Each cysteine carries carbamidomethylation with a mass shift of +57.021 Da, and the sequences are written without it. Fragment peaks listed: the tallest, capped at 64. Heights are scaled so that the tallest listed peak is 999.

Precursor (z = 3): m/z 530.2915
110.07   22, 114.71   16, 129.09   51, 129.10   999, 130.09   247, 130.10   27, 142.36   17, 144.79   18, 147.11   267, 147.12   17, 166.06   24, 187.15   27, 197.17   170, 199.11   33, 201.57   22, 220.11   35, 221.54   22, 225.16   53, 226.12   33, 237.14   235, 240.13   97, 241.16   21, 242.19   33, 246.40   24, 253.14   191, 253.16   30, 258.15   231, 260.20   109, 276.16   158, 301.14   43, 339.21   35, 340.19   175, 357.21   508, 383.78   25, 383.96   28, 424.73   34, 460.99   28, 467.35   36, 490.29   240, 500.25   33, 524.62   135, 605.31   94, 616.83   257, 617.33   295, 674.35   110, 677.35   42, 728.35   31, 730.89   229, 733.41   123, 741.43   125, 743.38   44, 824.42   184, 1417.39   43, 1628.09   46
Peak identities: y1 +K at 147.11; y2 +E at 276.16; y4 +TI at 490.29; y5 +D at 605.31; y6 +K at 733.41; y7²⁺ +D at 424.73; y10²⁺ +LRD at 616.83; y11²⁺ +D at 674.35; y12²⁺ +L at 730.89; b2 +KL at 242.19; b3 +D at 357.21; b6 +LRD at 741.43; y1-H2O at 129.10; y1-NH3 at 130.09; y2-H2O at 258.15; y4-NH3²⁺ at 237.14; b2-NH3 at 225.16; b3-H2O at 339.21; b3-NH3 at 340.19; parent-NH3³⁺ at 524.62; int(DLRD) at 500.25; y10²⁺+i at 617.33
Interpretation: KLDLRDDKDTIEK (0.99)
Modifications: none; Calculated mass: 1587.8468 Da; Precursor error: +3.7 ppm; Backbone bonds with an ion: 9 of 12; Order taken from the database: L4-D6, T10-I11

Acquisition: Taxonomy: Homo sapiens. The spectra were recorded with HCD fragmentation.